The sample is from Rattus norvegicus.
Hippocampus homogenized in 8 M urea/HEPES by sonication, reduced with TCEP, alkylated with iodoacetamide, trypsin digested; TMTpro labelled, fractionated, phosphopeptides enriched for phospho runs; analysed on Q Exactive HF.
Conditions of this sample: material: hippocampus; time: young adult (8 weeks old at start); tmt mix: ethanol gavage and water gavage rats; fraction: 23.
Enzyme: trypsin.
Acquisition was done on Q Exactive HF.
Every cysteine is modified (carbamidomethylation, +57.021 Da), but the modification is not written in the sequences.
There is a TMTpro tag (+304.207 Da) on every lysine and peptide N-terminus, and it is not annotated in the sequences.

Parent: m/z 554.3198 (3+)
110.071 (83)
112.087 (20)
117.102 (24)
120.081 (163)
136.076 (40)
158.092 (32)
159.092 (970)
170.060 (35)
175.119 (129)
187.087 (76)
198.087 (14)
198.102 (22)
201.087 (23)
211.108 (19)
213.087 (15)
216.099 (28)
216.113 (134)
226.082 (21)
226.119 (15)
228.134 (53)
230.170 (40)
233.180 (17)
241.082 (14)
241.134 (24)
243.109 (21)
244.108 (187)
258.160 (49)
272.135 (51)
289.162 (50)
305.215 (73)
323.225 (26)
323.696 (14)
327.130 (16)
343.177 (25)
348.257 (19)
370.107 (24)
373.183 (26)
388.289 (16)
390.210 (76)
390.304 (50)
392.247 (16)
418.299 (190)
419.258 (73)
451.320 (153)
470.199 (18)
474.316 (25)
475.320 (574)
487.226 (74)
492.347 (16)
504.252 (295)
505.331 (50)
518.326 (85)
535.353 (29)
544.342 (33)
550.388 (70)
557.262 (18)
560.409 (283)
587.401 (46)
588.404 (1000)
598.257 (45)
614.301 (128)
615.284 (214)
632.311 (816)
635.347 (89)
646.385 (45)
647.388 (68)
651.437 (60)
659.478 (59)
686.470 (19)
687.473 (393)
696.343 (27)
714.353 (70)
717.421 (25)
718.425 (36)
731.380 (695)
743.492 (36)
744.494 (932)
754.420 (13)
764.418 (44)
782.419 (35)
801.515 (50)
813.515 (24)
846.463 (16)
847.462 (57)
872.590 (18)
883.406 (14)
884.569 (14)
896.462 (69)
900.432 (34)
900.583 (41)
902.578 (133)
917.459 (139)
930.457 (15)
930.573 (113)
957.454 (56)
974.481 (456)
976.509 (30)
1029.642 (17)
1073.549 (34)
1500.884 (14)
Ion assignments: 588.404 -> b3, 159.092 -> Imm-W, 744.494 -> b5, 632.311 -> y5, 731.380 -> y6, 475.320 -> b2, 974.481 -> y8, 687.473 -> b4, 504.252 -> y4, 560.409 -> a3, 615.284 -> y5-NH3, 418.299 -> b1, 244.108 -> int GW, 917.459 -> y7, 216.113 -> int GW-CO, 902.578 -> a6, 175.119 -> y1, 614.301 -> y5-H2O, 930.573 -> b6, 390.210 -> y3, 487.226 -> y4-NH3, 305.215 -> cleaved tag, 714.353 -> y6-NH3, 659.478 -> a4, 957.454 -> y8-NH3, 228.134 -> int VQ, 272.135 -> y2-NH3, 289.162 -> y2, 390.304 -> a1, 900.432 -> y7-NH3, 1073.549 -> y9, 158.092 -> y1-NH3, 216.099 -> int NT, 373.183 -> y3-NH3, 343.177 -> int VGW, 243.109 -> int QN, 112.087 -> Imm-R-NH3, 1029.642 -> b7, 198.087 -> int NT-H2O
Putative peptide: LGLVGWVQNTNR
Confidence: near certain, 99%
Modified residues: only the fixed ones; Elemental formula: C68[13C]7H122N20[15N]2O20; Monoisotopic mass: 1659.9381 Da; Share of listed intensity explained: 79%; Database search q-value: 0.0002; Protein: acylphosphatase (Acyp1, A0A0G2K899); Residues: 149-160; Species: Rattus norvegicus